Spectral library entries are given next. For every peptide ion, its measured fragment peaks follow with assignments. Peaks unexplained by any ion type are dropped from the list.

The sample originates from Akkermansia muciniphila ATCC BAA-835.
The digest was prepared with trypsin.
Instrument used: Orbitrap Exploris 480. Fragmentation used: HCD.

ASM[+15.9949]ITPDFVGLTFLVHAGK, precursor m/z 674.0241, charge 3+
104.053 | 171 [M immonium]
110.071 | 284 [H immonium]
120.081 | 543 [F immonium]
129.102 | 512 [y1-H2O]
213.086 | 160 [PD internal]
215.139 | 181 [IT internal]
235.075 | 132 [SM[+15.9949] internal]
275.171 | 250 [y3]
288.101 | 136 [b3-H2O]
306.111 | 298 [b3]
360.156 | 265 [PDF internal]
412.232 | 374 [y4]
419.194 | 135 [b4]
511.299 | 239 [y5]
520.242 | 192 [b5]
624.381 | 250 [y6]
629.327 | 157 [PDFVGL internal]
702.381 | 147 [y13++]
742.406 | 166 [y14-NH3++]
750.912 | 535 [y14++]
751.414 | 562 [y14++ isotope]
771.459 | 466 [y7]
801.442 | 361 [y15++]
872.500 | 608 [y8]
1042.606 | 1000 [y10]
1141.670 | 230 [y11]
Conf.: 0.99

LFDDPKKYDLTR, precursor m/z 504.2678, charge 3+
120.081 | 266 [F immonium]
175.119 | 85 [y1]
226.155 | 169 [PK internal]
233.165 | 312 [a2]
261.160 | 67 [b2]
354.248 | 42 [PKK internal]
378.127 | 50 [FDD internal]
389.249 | 110 [y3]
398.218 | 53 [y6++]
462.267 | 41 [y7++]
466.573 | 75 [y11+++]
510.795 | 1000 [y8++]
568.306 | 126 [y9++]
617.307 | 39 [y10-NH3++]
625.822 | 416 [y10++]
667.340 | 212 [y5]
699.356 | 734 [y11++]
795.435 | 323 [y6]
923.521 | 52 [y7]
Conf.: 0.99

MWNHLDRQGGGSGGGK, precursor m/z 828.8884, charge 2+
110.071 | 239 [H immonium]
129.102 | 183 [y1-H2O]
261.156 | 110 [y3]
290.132 | 153 [a2]
318.127 | 118 [b2]
318.176 | 115 [y4]
541.233 | 111 [a4]
569.227 | 103 [b4]
576.272 | 127 [y8]
613.303 | 261 [y13++]
661.810 | 145 [y14-NH3++]
670.326 | 541 [y14++]
727.320 | 149 [b14++]
755.827 | 168 [b15++]
763.365 | 219 [y15++]
797.339 | 177 [b6]
819.878 | 520 [precursor-H2O++]
820.373 | 1000 [precursor-NH3++]
860.432 | 308 [y10]
975.456 | 297 [y11]
1088.543 | 276 [y12]
1225.593 | 231 [y13]
1339.637 | 167 [y14]
Conf.: 0.99